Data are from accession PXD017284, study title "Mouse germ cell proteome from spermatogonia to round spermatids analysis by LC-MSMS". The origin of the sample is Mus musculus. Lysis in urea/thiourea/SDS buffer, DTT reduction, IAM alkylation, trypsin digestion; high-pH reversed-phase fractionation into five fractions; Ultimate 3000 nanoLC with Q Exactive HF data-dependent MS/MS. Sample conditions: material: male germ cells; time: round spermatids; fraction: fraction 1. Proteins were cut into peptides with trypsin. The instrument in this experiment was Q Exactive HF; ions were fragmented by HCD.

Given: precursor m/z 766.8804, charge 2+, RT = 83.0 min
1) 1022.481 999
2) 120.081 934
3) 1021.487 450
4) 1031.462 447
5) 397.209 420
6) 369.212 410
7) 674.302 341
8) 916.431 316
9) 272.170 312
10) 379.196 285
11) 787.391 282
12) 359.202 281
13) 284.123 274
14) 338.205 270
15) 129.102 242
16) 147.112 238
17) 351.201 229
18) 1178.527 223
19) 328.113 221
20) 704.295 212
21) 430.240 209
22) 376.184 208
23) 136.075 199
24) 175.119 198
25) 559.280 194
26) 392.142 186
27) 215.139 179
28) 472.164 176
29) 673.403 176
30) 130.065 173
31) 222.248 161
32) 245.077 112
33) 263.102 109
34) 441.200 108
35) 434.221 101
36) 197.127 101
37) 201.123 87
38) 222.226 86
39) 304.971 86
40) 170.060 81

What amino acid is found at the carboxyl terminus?
Arginine, i.e. R.

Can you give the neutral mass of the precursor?
1531.746 Da; that is (m/z − 1.00728) times 2.

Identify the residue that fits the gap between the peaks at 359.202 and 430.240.
A residue mass of 71.037, that of alanine (A), matches the observed gap of 71.038.

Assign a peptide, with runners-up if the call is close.
  QLIFDELDEASPR | 99%

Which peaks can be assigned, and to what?
120.081 is immonium F | 175.119 is y(1) | 272.170 is y(2) | 338.205 is b(3)-NH3 | 359.202 is y(3) | 376.184 is IFD internal | 392.142 is FDE internal | 430.240 is y(4) | 559.280 is y(5) | 674.302 is y(6) | 787.391 is y(7) | 916.431 is y(8) | 1031.462 is y(9) | 1178.527 is y(10)

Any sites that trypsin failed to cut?
Zero missed sites.

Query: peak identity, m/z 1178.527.
m/z: 1178.527 | Ion: y(10) | Description: the last 10 residues (FDELDEASPR), charge 1+